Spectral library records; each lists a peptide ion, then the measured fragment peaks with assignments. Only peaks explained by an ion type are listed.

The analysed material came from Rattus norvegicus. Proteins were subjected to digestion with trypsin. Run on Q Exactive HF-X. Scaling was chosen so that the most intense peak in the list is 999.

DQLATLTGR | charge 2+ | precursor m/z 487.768
215.140 43 internal TL
216.100 83 a2
226.080 129 b2-H2O
227.070 255 b2-NH3
232.140 62 y2
244.090 999 b2
300.680 12 y6-H2O^2
316.160 91 y3-NH3
329.180 12 a3
333.190 143 y3
339.170 17 b3-H2O
340.150 52 b3-NH3
357.180 165 b3
411.190 15 b4-NH3
421.250 15 y8-H2O^2
429.250 30 y4-NH3
446.270 171 y4
529.310 16 y5-H2O
530.300 15 y5-NH3
547.320 600 y5
600.340 102 y6-H2O
618.360 908 y6
713.430 48 y7-H2O
731.440 752 y7
842.460 26 y8-NH3
Est. probability: 99%

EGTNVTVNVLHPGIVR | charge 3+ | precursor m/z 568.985
214.120 232 internal NV
216.100 109 internal TN
251.150 77 internal LH
270.110 104 b3-H2O
271.180 66 y5^2
313.190 70 internal VNV
315.170 223 internal TNV
339.710 102 y6^2
384.150 176 b4-H2O
385.140 59 b4-NH3
444.300 73 y4
483.220 120 b5-H2O
502.810 179 y9^2
524.320 72 y5-NH3
541.350 999 y5
552.340 123 y10^2
602.860 249 y11^2
678.400 555 y6
791.490 437 y7
890.550 125 y8
1004.600 259 y9
Est. probability: 99%

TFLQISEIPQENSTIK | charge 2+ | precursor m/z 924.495
217.080 40 internal SE
221.130 417 a2
226.120 73 internal PQ
242.150 302 internal LQ
249.120 576 b2
344.200 66 b3-H2O
355.160 108 internal PQE
362.210 211 b3
389.220 69 internal FLQ
448.280 50 y4
469.200 78 internal PQEN
472.260 59 b4-H2O
473.240 33 b4-NH3
490.270 188 b4
562.320 118 y5
603.350 66 b5
657.280 34 internal PQENST
673.350 26 b6-NH3
691.360 87 y6
734.880 28 y13-H2O^2
801.410 39 b7-H2O
819.420 52 b7
898.460 40 y8-H2O
899.450 72 y8-NH3
916.470 999 y8
1029.560 176 b9
1158.590 66 y10
1227.620 31 y11-H2O
1245.630 359 y11
1358.720 138 y12
1469.740 28 b13-H2O
1486.770 29 y13
Est. probability: 99%

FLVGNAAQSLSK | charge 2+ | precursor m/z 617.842
243.110 60 internal GNA
261.160 999 b2
271.140 88 internal VGN
347.230 45 y3
434.260 199 y4
545.290 65 y5-NH3
562.320 144 y5
633.360 283 y6
704.400 154 y7
818.440 106 y8
858.430 54 y9-NH3
875.460 698 y9
974.520 622 y10
Est. probability: 99%

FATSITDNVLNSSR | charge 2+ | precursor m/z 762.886
215.140 52 internal IT
219.110 365 b2
262.150 60 y2
320.160 84 b3
349.180 80 y3
389.180 229 b4-H2O
446.200 64 y4-NH3
463.220 180 y4
502.260 54 b5-H2O
559.280 38 y5-NH3
576.310 291 y5
603.310 30 y11^2
675.380 95 y6
789.420 243 y7
904.450 307 y8
987.470 43 y9-H2O
988.470 79 y9-NH3
1005.490 999 y9
1118.580 210 y10
1205.610 235 y11
1306.660 163 y12
Est. probability: 99%